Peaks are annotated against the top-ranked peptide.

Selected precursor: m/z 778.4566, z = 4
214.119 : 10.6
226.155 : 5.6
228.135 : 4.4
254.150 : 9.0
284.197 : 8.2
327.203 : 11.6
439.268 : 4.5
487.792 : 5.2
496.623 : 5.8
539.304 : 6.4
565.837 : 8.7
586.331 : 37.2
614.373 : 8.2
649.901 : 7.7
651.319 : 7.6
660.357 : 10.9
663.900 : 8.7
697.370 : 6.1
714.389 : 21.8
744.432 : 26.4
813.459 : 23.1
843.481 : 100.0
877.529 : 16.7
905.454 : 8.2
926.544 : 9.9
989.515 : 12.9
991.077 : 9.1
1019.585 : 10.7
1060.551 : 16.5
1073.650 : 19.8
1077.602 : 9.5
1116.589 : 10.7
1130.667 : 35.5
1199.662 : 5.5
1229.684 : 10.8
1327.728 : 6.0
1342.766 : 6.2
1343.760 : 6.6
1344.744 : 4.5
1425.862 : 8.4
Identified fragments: y10 1077.602; y10++ 539.304; y14++ 744.432; y14+++ 496.623; y16++ 843.481; y19++ 991.077; y20++ 1019.585; b9 877.529; b9++ 439.268; b10++ 487.792; b11 1073.650; b12 1130.667; b12++ 565.837; b14++ 663.900; b15 1425.862; a3 284.197; internal PVG 254.150
Hits:
1. TPLGPR[Methyl]VAAPVGPVVPTPTVLPMGAPVPRPR (prob. 0.35)
2. other (prob. 0.65)
Measured neutral mass: 3109.797 Da

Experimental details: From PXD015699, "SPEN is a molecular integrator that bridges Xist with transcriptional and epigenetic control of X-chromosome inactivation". The sample was taken from Mus musculus. The sample: material: nuclear extract; extract: GFP-trap immunoprecipitate. The peptides result from digestion with trypsin. Fragment spectra were generated by HCD and measured on Q Exactive HF-X.